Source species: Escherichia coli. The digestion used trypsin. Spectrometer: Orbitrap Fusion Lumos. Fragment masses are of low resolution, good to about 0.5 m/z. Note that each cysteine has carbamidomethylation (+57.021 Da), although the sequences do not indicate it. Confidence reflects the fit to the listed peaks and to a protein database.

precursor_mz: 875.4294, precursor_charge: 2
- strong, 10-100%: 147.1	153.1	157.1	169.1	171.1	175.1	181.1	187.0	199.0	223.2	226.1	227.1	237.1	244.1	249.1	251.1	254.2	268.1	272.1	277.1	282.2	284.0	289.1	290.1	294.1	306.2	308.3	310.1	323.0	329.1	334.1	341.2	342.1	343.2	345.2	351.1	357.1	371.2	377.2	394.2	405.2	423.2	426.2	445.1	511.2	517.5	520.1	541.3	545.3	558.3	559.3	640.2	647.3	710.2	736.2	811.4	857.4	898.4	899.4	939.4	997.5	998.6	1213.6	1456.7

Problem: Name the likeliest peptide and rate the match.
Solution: [+43.0058]-HLGADTDVPAGDIGVGGR, probability 85%

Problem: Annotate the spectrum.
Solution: a_1+ = 153.1, y_1-H2O+ = 157.1, y_1+ = 175.1, b_1+ = 181.1, y_3-NH3+ = 272.1, b_2-NH3+ = 277.1, y_3+ = 289.1, b_2+ = 294.1, b_3+ = 351.1, y_4-NH3+ = 371.2, a_4+ = 394.2, y_5+ = 445.1, y_6-NH3+ = 541.3, y_6+ = 558.3, y_6+ isotope = 559.3, y_10+ = 898.4, y_10+ isotope = 899.4, y_11+ = 997.5, y_11+ isotope = 998.6, y_13+ = 1213.6, y_16+ = 1456.7

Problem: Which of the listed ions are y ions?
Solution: y1, y3, y5, y6, y10, y11, y13 and y16.

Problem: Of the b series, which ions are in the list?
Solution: b1, b2 and b3.

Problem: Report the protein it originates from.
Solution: NADP-specific glutamate dehydrogenase (gdhA, P00370), residues 157 to 174.